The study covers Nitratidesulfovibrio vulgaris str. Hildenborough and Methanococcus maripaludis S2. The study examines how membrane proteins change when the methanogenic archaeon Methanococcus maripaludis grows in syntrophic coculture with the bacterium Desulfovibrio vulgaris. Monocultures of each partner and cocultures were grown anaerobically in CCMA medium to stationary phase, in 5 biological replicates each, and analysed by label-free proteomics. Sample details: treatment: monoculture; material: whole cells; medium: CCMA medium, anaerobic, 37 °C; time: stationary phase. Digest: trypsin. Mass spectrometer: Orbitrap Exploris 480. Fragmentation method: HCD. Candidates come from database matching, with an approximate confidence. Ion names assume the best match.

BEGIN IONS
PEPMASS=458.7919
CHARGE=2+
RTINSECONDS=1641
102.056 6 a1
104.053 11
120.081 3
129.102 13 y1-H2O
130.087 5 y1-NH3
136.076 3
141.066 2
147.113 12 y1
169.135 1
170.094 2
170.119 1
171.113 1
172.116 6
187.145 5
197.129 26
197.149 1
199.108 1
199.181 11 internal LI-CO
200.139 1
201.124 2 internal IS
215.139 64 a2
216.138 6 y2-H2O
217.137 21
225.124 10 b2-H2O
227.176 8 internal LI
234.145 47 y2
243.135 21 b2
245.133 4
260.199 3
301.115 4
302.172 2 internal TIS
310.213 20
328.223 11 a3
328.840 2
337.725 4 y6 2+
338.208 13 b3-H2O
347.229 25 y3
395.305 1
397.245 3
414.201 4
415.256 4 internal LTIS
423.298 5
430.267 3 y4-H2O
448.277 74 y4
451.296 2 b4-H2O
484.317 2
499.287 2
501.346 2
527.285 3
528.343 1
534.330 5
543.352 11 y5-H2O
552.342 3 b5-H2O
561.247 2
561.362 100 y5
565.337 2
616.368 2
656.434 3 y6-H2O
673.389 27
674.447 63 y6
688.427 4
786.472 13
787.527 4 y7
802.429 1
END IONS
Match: ELILTISK (prob. 99%)
PTMs: none
Elemental formula: C42H77N9O13
Monoisotopic mass: 915.5641 Da
Matched intensity: 73%
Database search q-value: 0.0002
Protein's organism: Methanococcus maripaludis
Measured neutral mass: 915.569 Da
Order taken from the database: none